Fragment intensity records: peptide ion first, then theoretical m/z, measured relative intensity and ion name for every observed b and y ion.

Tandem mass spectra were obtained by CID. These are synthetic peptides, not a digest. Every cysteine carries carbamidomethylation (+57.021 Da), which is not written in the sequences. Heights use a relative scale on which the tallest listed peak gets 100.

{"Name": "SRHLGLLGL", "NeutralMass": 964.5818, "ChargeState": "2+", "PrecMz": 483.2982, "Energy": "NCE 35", "peaks": [[389.2401, 100, "b7++"], [417.7509, 77, "b8++"], [664.3889, 53, "b6"], [332.6981, 33, "b6++"], [494.2834, 17, "b4"], [777.4730, 16, "b7"], [302.2074, 13, "y3"], [551.3049, 11, "b5"], [189.1234, 7, "y2"], [381.1993, 6, "b3"], [722.4559, 5, "y7"], [472.3130, 5, "y5"], [834.4944, 4, "b8"], [244.1404, 4, "b2"], [276.1561, 3, "b5++"], [585.3970, 3, "y6"], [415.2915, 2, "y4"], [439.7822, 1, "y8++"], [247.6453, 1, "b4++"]]}

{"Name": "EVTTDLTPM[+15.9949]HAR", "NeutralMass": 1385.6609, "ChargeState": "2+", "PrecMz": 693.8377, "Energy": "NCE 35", "peaks": [[627.3032, 100, "y5"], [579.7822, 58, "y10++"], [728.3508, 54, "y6"], [841.4349, 38, "y7"], [956.4619, 18, "y8"], [529.2584, 17, "y9++"], [629.3165, 16, "y11++"], [760.3723, 14, "b7"], [659.3246, 13, "b6"], [1057.5095, 12, "y9"], [546.2406, 11, "b5"], [1158.5571, 11, "y10"], [1212.5565, 6, "b11"], [383.2150, 6, "y3"], [530.2504, 5, "y4"], [1141.5194, 4, "b10"], [330.1660, 4, "b3"], [246.1561, 3, "y2"], [431.2137, 3, "b4"], [421.2211, 3, "y7++"], [478.7346, 2, "y8++"], [229.1183, 2, "b2"], [1004.4605, 2, "b9"], [606.7819, 2, "b11++"], [857.4251, 1, "b8"], [364.6790, 1, "y6++"], [1257.6256, 1, "y11"]]}

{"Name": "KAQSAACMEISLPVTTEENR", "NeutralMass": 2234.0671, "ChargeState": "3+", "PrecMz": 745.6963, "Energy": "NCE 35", "peaks": [[945.4636, 100, "y8"], [473.2354, 25, "y8++"], [645.8127, 16, "b12++"], [1290.6180, 12, "b12"], [1018.4748, 9, "y18++"], [648.2947, 8, "y5"], [717.3348, 8, "b7"], [589.2706, 7, "b11++"], [794.3971, 7, "b15++"], [694.3391, 6, "b13++"], [694.3568, 6, "y12++"], [1145.5797, 6, "y10"], [547.2471, 5, "y4"], [557.3042, 5, "b6"], [418.2045, 4, "y3"], [977.4179, 4, "b9"], [1058.5476, 4, "y9"], [844.9210, 4, "b16++"], [486.2671, 4, "b5"], [629.8355, 4, "y11++"], [529.7775, 3, "y9++"], [909.4423, 3, "b17++"], [489.2126, 3, "b9++"], [1090.5020, 3, "b10"], [1177.5341, 3, "b11"], [573.2935, 2, "y10++"], [749.3424, 2, "y6"], [848.3753, 2, "b8"], [848.4108, 2, "y7"], [973.9636, 2, "b18++"], [875.4109, 2, "y15++"], [359.1711, 2, "b7++"], [954.4455, 2, "y17++"], [839.8924, 1, "y14++"], [289.1619, 1, "y2"], [243.6372, 1, "b5++"], [328.1979, 1, "b3"], [415.2299, 1, "b4"], [1053.9934, 1, "y19++"], [279.1557, 1, "b6++"], [375.1748, 1, "y6++"], [208.1186, 1, "b4++"], [274.1272, 1, "y4++"]]}

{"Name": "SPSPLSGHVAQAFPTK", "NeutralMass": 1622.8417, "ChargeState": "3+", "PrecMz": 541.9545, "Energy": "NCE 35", "peaks": [[676.8697, 100, "y13++"], [720.3857, 85, "y14++"], [762.4145, 14, "y7"], [185.0921, 13, "b2"], [628.3433, 13, "y12++"], [763.3734, 8, "b8"], [431.7245, 7, "b9++"], [571.8013, 7, "y11++"], [691.3774, 7, "y6"], [467.2431, 6, "b10++"], [382.1903, 5, "b8++"], [272.1241, 5, "b3"], [492.2816, 5, "y4"], [528.2853, 5, "y10++"], [563.3188, 5, "y5"], [345.2133, 4, "y3"], [768.9121, 3, "y15++"], [861.4828, 3, "y8"], [566.7909, 2, "b12++"], [531.2723, 2, "b11++"], [482.2609, 2, "b5"], [640.3251, 2, "b13++"], [862.4418, 2, "b9"], [739.3754, 1, "b15++"], [499.7745, 1, "y9++"], [346.1923, 1, "y6++"], [626.3144, 1, "b7"], [381.7109, 1, "y7++"], [569.2930, 1, "b6"], [998.5418, 1, "y9"], [1142.5953, 1, "y11"], [173.1103, 1, "y3++"], [369.1768, 1, "b4"], [1055.5632, 1, "y10"], [1279.6429, 1, "b13"], [1132.5746, 1, "b12"], [248.1605, 1, "y2"], [933.4789, 1, "b10"], [282.1630, 1, "y5++"], [1255.6793, 1, "y12"]]}

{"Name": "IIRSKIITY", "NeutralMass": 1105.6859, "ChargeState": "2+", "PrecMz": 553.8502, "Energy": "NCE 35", "peaks": [[824.5717, 100, "b7"], [463.3133, 56, "b8++"], [283.1288, 55, "y2"], [711.4875, 36, "b6"], [412.7895, 22, "b7++"], [598.4035, 19, "b5"], [440.7662, 12, "y7++"], [182.0812, 10, "y1"], [383.2765, 10, "b3"], [356.2474, 5, "b6++"], [925.6193, 5, "b8"], [396.2129, 4, "y3"], [880.5251, 4, "y7"], [227.1754, 4, "b2"], [509.2970, 3, "y4"], [724.4240, 3, "y6"], [497.3082, 3, "y8++"], [470.3085, 2, "b4"], [637.3920, 1, "y5"], [319.1996, 1, "y5++"], [993.6091, 1, "y8"], [362.7156, 1, "y6++"]]}

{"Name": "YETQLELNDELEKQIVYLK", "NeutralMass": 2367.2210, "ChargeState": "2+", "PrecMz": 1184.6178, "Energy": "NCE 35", "peaks": [[1604.8894, 100, "y13"], [1491.8053, 100, "y12"], [1733.8229, 85, "b14"], [1733.9320, 85, "y14"], [1262.7355, 78, "y10"], [1605.7643, 70, "b13"], [1945.9753, 60, "b16"], [1846.9069, 57, "b15"], [1847.0161, 57, "y15"], [891.5662, 54, "y7"], [1377.7625, 51, "y11"], [1020.6088, 46, "y8"], [423.2602, 41, "y3"], [924.0117, 38, "y15++"], [522.2195, 37, "b4"], [522.3286, 37, "y4"], [635.3035, 35, "b5"], [635.4127, 35, "y5"], [746.4063, 35, "y12++"], [1133.6929, 35, "y9"], [764.3461, 27, "b6"], [1106.5000, 27, "b9"], [763.4713, 26, "y6"], [1477.6693, 25, "b12"], [867.4150, 24, "b14++"], [867.4696, 24, "y14++"], [877.4302, 19, "b7"], [973.4913, 15, "b16++"], [988.0410, 14, "y16++"], [1055.0229, 13, "b17++"], [1235.5426, 12, "b10"], [991.4731, 12, "b8"], [1348.6267, 12, "b11"], [1103.0861, 12, "y18++"], [802.9484, 9, "y13++"], [803.3857, 9, "b13++"], [394.1609, 6, "b3"], [567.3501, 4, "y9++"], [631.8714, 2, "y10++"], [1975.0746, 1, "y16"], [689.3848, 1, "y11++"]]}

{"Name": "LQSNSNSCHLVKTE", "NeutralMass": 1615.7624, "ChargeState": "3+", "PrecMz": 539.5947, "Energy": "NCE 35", "peaks": [[688.3171, 100, "y12++"], [242.1499, 11, "b2"], [644.8011, 8, "y11++"], [530.2569, 5, "b5"], [587.7797, 3, "y10++"], [752.3464, 2, "y13++"], [476.2715, 2, "y4"], [377.2031, 2, "y3"], [487.2422, 2, "y8++"], [735.3619, 2, "b13++"], [589.3555, 1, "y5"], [684.8381, 1, "b12++"], [249.1081, 1, "y2"], [329.1819, 1, "b3"], [443.2249, 1, "b4"], [443.7262, 1, "y7++"], [726.4145, 1, "y6"], [363.7109, 1, "y6++"], [544.2637, 1, "y9++"], [571.2564, 1, "b10++"], [514.7144, 1, "b9++"], [295.1814, 1, "y5++"], [620.7906, 1, "b11++"], [973.4772, 1, "y8"], [891.3625, 1, "b8"], [1240.5739, 1, "b11"], [886.4451, 1, "y7"], [644.2998, 1, "b6"], [189.1052, 1, "y3++"], [731.3318, 1, "b7"], [1174.5521, 1, "y10"], [1028.4214, 1, "b9"], [1087.5200, 1, "y9"], [1141.5055, 1, "b10"], [238.6394, 1, "y4++"]]}

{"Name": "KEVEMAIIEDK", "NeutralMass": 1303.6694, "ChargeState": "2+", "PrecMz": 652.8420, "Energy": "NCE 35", "peaks": [[1176.5817, 100, "y10"], [1047.5391, 98, "y9"], [948.4706, 51, "y8"], [1043.5442, 47, "b9"], [819.4280, 45, "y7"], [688.3334, 42, "b6"], [688.3876, 42, "y6"], [504.2664, 40, "y4"], [801.4175, 38, "b7"], [1158.5710, 34, "b10"], [617.2963, 31, "b5"], [617.3505, 31, "y5"], [262.1397, 30, "y2"], [914.5016, 26, "b8"], [391.1823, 13, "y3"], [486.2558, 9, "b4"], [357.2133, 8, "b3"], [258.1448, 8, "b2"], [522.2757, 3, "b9++"], [524.2732, 2, "y9++"], [401.2124, 1, "b7++"], [410.2177, 1, "y7++"], [344.6703, 1, "b6++"], [309.1518, 1, "b5++"], [309.1789, 1, "y5++"]]}

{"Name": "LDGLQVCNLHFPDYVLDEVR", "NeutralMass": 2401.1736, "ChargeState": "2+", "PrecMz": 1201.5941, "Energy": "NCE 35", "peaks": [[1105.5524, 100, "y9"], [1087.5386, 99, "y18++"], [1252.6208, 50, "y10"], [1297.6357, 49, "b11"], [893.4727, 39, "y7"], [1389.6797, 32, "y11"], [1150.5674, 30, "b10"], [1509.7155, 13, "b13"], [1776.8374, 9, "y14"], [403.2299, 7, "y3"], [1502.7638, 7, "y12"], [938.4565, 6, "y15++"], [1616.8068, 6, "y13"], [1999.9583, 5, "b17"], [1013.5084, 5, "b9"], [1008.4996, 5, "y8"], [631.3409, 4, "y5"], [730.4094, 4, "y6"], [1002.4858, 4, "y16++"], [1771.8472, 4, "b15"], [1145.0520, 3, "y19++"], [900.4244, 3, "b8"], [1672.7788, 3, "b14"], [518.2569, 3, "y4"], [1875.9058, 2, "y15"], [1884.9313, 2, "b16"], [888.9223, 2, "y14++"], [1059.0278, 2, "y17++"], [626.3508, 2, "b6"], [786.3815, 1, "b7"], [1394.6885, 1, "b12"], [1114.5382, 1, "b19++"], [886.4272, 1, "b15++"], [527.2824, 1, "b5"], [1000.4827, 1, "b17++"], [755.3614, 1, "b13++"], [399.2238, 1, "b4"], [697.8479, 1, "b12++"]]}